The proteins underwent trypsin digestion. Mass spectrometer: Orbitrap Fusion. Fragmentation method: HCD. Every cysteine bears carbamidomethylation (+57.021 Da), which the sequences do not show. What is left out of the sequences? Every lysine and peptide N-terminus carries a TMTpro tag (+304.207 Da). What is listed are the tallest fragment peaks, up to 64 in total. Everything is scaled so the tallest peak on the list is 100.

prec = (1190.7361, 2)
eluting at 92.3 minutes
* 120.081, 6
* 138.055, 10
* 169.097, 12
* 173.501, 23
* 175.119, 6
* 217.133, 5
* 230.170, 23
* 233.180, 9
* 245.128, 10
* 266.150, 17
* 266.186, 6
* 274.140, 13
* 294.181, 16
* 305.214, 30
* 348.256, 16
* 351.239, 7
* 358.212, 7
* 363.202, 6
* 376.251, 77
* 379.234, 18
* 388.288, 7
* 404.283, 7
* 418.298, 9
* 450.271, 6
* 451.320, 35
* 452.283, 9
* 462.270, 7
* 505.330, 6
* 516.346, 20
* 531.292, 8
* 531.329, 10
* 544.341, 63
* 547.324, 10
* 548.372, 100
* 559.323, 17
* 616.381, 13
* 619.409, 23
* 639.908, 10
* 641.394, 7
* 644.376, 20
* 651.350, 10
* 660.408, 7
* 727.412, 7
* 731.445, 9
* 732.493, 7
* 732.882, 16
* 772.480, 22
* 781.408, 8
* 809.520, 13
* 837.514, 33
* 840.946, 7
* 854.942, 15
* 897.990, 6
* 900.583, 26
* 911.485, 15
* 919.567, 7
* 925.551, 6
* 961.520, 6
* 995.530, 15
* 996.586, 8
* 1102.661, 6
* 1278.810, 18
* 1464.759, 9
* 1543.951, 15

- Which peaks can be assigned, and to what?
  451.32 y1 +K | 548.37 y2 +P | 619.41 y3 +A | 732.49 y4 +L | 900.58 y6 +PA | 1278.81 y10 | 639.91 y10^2 | 1543.95 y13 +PPA | 772.48 y13^2 | 376.25 b1 +A | 544.34 b3 +PA | 641.39 b4 +P | 837.51 b6 +PV | 1102.66 b9 +PPA | 348.26 a1 | 516.35 a3 | 809.52 a6 | 169.10 PA internal | 266.15 PAP internal | 294.18 PPV internal | 363.20 PAPP internal | 379.23 PPAL internal | 450.27 PALPA internal | 462.27 PAPPV internal | 531.29 PPAPPA internal | 547.32 PAPPAL internal | 559.32 PAPPVP internal | 305.21 intact tag

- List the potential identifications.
  APAPPVPPAPPALPALAPK
Match probability: 99%

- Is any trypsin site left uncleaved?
  Missed sites: 0.